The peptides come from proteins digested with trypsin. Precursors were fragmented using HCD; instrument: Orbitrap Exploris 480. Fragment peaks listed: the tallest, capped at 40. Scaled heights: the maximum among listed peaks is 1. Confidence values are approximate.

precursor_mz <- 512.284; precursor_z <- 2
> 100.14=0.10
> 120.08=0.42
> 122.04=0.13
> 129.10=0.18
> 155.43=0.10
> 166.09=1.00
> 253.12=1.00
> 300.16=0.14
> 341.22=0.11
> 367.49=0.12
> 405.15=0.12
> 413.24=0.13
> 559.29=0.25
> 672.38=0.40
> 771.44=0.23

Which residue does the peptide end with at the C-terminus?
The residue is phenylalanine (F).

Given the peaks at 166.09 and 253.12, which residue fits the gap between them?
For a gap of 87.03, the match is serine (S), with residue mass 87.03.

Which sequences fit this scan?
MKLADIVSF
Estimated probability: 99%

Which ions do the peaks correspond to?
120.08: imm F | 166.09: y1 | 253.12: y2 | 300.16: LAD internal | 413.24: LADI internal | 559.29: b5 | 672.38: b6 | 771.44: b7

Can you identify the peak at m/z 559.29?
Peak m/z 559.29 -> b5: the first 5 residues (MKLAD), charge 1+.

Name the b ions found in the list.
b5, b6 and b7.